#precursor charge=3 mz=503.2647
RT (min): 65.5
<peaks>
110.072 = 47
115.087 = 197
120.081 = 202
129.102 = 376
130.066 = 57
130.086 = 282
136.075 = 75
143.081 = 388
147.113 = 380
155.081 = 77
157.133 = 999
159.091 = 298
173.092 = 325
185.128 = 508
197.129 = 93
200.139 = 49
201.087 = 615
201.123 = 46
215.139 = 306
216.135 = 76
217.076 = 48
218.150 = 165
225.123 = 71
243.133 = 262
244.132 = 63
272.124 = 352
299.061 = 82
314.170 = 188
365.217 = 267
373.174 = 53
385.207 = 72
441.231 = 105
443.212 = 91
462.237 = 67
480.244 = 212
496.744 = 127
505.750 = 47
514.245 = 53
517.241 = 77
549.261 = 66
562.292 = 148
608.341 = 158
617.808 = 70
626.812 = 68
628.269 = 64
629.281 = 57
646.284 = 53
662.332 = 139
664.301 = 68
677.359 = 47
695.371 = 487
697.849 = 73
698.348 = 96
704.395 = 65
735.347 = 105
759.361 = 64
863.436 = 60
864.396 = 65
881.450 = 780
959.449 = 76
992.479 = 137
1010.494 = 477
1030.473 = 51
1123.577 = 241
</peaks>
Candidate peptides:
1. LAAELEWSKDFAK, probability 99%
Mods: none
Elemental formula: C70H106N16O21
Calculated mass: 1506.7718 Da
Precursor mass error: +0.3 ppm
Source protein: Phosphoribosylamine--glycine ligase (purD, A0AAX1K244)
Protein's organism: Streptococcus mutans
Stretches of unproven order: none
Marked peaks:
<peaks>
110.072 = 47 = n/a
115.087 = 197 = int(AA-CO)
120.081 = 202 = immonium F
129.102 = 376 = y1-H2O
130.066 = 57 = n/a
130.086 = 282 = y1-NH3
136.075 = 75 = n/a
143.081 = 388 = int(AA)
147.113 = 380 = y1
155.081 = 77 = n/a
157.133 = 999 = a2
159.091 = 298 = immonium W
173.092 = 325 = int(AE-CO)
185.128 = 508 = b2
197.129 = 93 = n/a
200.139 = 49 = y2-H2O
201.087 = 615 = int(AE)
201.123 = 46 = y2-NH3
215.139 = 306 = int(EL-CO)
216.135 = 76 = int(SK)
217.076 = 48 = n/a
218.150 = 165 = y2
225.123 = 71 = int(EL-H2O)
243.133 = 262 = int(EL)
244.132 = 63 = n/a
272.124 = 352 = int(AAE)
299.061 = 82 = n/a
314.170 = 188 = int(AEL)
365.217 = 267 = y3
373.174 = 53 = n/a
385.207 = 72 = b4
441.231 = 105 = y7 2+
443.212 = 91 = int(AELE)
462.237 = 67 = y4-H2O
480.244 = 212 = y4
496.744 = 127 = y8-H2O 2+
505.750 = 47 = y8 2+
514.245 = 53 = n/a
517.241 = 77 = int(WSKD)
549.261 = 66 = n/a
562.292 = 148 = y9 2+
608.341 = 158 = y5
617.808 = 70 = y10-H2O 2+
626.812 = 68 = y10 2+
628.269 = 64 = n/a
629.281 = 57 = n/a
646.284 = 53 = n/a
662.332 = 139 = y11 2+
664.301 = 68 = n/a
677.359 = 47 = y6-H2O
695.371 = 487 = y6
697.849 = 73 = y12 2+
698.348 = 96 = y12 2+ isotope
704.395 = 65 = n/a
735.347 = 105 = n/a
759.361 = 64 = n/a
863.436 = 60 = y7-H2O
864.396 = 65 = n/a
881.450 = 780 = y7
959.449 = 76 = n/a
992.479 = 137 = y8-H2O
1010.494 = 477 = y8
1030.473 = 51 = n/a
1123.577 = 241 = y9
</peaks>

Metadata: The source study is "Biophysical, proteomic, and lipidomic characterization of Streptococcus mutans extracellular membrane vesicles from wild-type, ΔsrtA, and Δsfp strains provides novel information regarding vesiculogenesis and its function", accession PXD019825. The sample was sourced from Streptococcus mutans serotype C. Conditions of this sample: material: cytoplasmic membrane; medium: Terleckyj defined medium; genotype: srtA deletion. enzyme=trypsin. Instrument | Q Exactive HF.